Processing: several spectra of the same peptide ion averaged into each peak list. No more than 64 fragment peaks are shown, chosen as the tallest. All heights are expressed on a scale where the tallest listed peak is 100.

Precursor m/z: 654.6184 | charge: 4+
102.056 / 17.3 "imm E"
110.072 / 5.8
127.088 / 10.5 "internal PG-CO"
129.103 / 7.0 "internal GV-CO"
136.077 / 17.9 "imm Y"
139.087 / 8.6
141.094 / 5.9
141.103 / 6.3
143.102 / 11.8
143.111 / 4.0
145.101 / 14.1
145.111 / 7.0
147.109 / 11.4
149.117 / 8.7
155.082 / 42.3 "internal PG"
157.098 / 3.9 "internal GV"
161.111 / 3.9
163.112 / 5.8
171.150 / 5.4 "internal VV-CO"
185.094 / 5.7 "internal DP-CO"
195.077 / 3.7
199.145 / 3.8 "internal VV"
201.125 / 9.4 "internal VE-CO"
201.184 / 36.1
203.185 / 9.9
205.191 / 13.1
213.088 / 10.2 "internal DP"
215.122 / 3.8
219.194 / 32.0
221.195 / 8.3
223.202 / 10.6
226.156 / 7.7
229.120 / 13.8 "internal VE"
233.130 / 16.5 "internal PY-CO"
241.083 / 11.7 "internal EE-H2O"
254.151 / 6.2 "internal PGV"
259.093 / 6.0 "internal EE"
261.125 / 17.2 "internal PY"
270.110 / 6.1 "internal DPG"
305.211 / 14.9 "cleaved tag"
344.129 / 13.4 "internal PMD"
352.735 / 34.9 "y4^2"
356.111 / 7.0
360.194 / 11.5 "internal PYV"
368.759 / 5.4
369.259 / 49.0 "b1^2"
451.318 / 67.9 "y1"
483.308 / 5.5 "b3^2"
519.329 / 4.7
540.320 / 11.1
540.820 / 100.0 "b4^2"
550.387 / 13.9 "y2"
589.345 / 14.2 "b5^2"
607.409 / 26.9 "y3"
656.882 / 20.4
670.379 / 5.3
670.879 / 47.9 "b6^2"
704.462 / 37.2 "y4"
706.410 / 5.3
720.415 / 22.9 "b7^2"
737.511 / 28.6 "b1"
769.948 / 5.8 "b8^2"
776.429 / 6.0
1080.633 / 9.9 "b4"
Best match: (itraq8)-K(itraq8)PMDPYVVEEDPGVK(itraq8)
Assignment confidence: confident
Modified residues: an iTRAQ 8-plex tag on the N-terminus, an iTRAQ 8-plex tag on K1 and an iTRAQ 8-plex tag on K15
Share of listed intensity explained: 72%
Backbone bonds with an ion: 11 of 14
From protein: Transaldolase A (talA, P0A867)
Residues: 189-203
Taxon: Escherichia coli
Residues the ladder does not order: P2-M3, E9-D11

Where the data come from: The origin of the sample is Escherichia coli. Precursor fragmentation: HCD.